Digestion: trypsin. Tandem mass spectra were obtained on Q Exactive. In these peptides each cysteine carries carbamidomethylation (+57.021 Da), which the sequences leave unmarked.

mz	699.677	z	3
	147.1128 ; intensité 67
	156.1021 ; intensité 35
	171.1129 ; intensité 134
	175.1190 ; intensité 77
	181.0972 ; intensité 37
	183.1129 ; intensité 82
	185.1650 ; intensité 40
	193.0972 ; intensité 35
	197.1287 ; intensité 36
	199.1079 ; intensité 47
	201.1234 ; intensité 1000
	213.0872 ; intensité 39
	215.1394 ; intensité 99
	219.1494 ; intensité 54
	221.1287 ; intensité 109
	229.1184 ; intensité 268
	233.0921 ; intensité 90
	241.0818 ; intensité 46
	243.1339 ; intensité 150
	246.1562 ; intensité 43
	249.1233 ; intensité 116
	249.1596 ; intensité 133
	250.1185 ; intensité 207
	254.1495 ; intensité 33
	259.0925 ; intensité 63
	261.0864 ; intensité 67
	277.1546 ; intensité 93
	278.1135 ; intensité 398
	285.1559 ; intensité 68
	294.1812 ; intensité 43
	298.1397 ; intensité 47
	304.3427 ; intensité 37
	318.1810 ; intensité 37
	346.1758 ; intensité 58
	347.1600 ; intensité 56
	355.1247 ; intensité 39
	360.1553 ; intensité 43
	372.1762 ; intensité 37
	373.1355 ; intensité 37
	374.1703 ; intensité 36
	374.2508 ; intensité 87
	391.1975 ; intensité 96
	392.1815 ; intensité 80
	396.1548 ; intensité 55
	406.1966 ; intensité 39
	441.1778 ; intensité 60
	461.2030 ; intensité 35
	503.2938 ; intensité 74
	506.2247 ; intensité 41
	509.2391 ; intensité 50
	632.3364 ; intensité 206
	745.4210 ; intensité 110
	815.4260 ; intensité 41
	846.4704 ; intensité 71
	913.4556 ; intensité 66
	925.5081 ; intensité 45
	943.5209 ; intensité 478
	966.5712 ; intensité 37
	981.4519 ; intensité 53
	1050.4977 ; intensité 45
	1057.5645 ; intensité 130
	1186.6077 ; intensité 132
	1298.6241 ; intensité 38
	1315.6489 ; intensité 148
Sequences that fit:
  DLYNYLEENPTIEEARK [almost certain, 99%]
Mods: none; Formula: C92H141N23O33; Calculated monoisotopic mass: 2096.0062 Da; Intensity explained: 75%; Backbone bonds with an ion: 13 of 16
Peak assignments:
  147.1128 y1
  374.2508 y3
  503.2938 y4
  632.3364 y5
  745.4210 y6
  846.4704 y7
  943.5209 y8
  1057.5645 y9
  1186.6077 y10
  1315.6489 y11
  229.1184 b2
  392.1815 b3
  506.2247 b4
  925.5081 y8-H2O
  1298.6241 y11-NH3
  374.1703 b3-H2O
  201.1234 a2
  171.1129 internal PT-CO
  181.0972 internal PT-H2O
  197.1287 internal TI-H2O
  199.1079 internal PT
  215.1394 internal TI
  241.0818 internal EE-H2O
  243.1339 internal LE
  249.1596 internal LY-CO
  250.1185 internal YN-CO
  259.0925 internal EE
  277.1546 internal LY
  278.1135 internal YN
  355.1247 internal EEN-H2O
  372.1762 internal LEE
  373.1355 internal EEN
  391.1975 internal LYN
  406.1966 internal YLE
  441.1778 internal YNY